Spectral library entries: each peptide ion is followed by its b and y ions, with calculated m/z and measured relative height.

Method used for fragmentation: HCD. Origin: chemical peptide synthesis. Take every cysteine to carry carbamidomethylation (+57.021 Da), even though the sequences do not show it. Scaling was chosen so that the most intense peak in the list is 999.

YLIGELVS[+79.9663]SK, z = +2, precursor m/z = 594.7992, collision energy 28
147.113: 50 = y1
277.155: 999 = b2
390.239: 70 = b3
401.143: 70 = y3
447.260: 10 = b4
456.726: 90 = y8²⁺
576.303: 50 = b5
613.296: 110 = y5
689.387: 30 = b6
742.338: 50 = y6
788.455: 20 = b7
799.360: 679 = y7
912.444: 939 = y8
1025.528: 100 = y9

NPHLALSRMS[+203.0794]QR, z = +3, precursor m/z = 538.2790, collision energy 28
212.103: 37 = b2
349.162: 37 = b3
462.246: 37 = b4
540.777: 74 = y7²⁺
576.296: 740 = y8²⁺
632.838: 999 = y9²⁺
701.367: 555 = y10²⁺
749.893: 37 = y11²⁺

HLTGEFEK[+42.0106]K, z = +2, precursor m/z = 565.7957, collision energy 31
147.113: 120 = y1
251.150: 859 = b2
317.218: 380 = y2
352.198: 70 = b3
446.261: 60 = y3
538.262: 70 = b5
593.329: 120 = y4
685.330: 60 = b6
722.372: 30 = y5
779.393: 180 = y6
814.373: 140 = b7
880.441: 999 = y7
984.479: 90 = b8
993.525: 330 = y8

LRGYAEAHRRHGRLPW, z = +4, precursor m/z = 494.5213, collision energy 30
302.150: 65 = y2
383.211: 43 = y6²⁺
404.223: 65 = b10³⁺
429.243: 586 = y10³⁺
490.277: 999 = b4
520.950: 43 = b13³⁺
561.314: 43 = b5
569.298: 152 = y14³⁺
690.357: 152 = b6

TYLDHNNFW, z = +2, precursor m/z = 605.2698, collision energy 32
205.097: 999 = y1
265.118: 390 = b2
352.166: 200 = y2
372.669: 20 = b6²⁺
378.202: 30 = b3
429.691: 50 = b7²⁺
630.288: 140 = b5
717.310: 80 = y5
744.331: 250 = b6
832.337: 60 = y6
858.374: 659 = b7
945.421: 290 = y7
1005.442: 360 = b8
1108.485: 40 = y8

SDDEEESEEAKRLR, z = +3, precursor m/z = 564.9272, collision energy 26
175.119: 10 = y1
203.066: 290 = b2
318.093: 140 = b3
322.222: 10 = y5²⁺
386.743: 20 = y6²⁺
447.136: 40 = b4
451.264: 30 = y7²⁺
494.780: 170 = y8²⁺
559.302: 320 = y9²⁺
576.178: 20 = b5
623.823: 529 = y10²⁺
688.344: 350 = y11²⁺
745.858: 999 = y12²⁺
803.371: 180 = y13²⁺